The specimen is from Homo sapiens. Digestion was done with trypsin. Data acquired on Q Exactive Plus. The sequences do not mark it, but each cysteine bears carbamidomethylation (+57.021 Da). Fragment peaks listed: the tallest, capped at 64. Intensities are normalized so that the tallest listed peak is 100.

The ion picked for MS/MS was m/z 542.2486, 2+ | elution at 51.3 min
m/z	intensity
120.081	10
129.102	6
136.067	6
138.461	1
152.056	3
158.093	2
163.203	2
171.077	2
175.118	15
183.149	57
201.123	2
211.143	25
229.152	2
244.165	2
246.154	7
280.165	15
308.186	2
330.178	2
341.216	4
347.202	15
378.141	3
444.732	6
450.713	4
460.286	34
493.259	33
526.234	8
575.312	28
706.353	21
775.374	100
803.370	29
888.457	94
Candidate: PLS(ph)MDLTAR (confidence 0.99)
Mods: phosphorylation on S3 | Formula: C42H75N12O17PS | Error: -0.5 ppm | Backbone bonds with an ion: 7 of 8 | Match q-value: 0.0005 | Measured neutral mass: 1082.483 Da | Order taken from the database: P1-L2
Assignments: 175.118 y1 | 246.154 y2 | 347.202 y3 | 460.286 y4 | 575.312 y5 | 706.353 y6 | 211.143 b2 | 378.141 b3 | 158.093 y1-NH3 | 330.178 y3-NH3 | 775.374 y7-H3PO4 | 888.457 y8-H3PO4 | 444.732 y8-H3PO4^2 | 280.165 b3-H3PO4 | 526.234 b5-H3PO4 | 183.149 a2 | 493.259 prec-H3PO4^2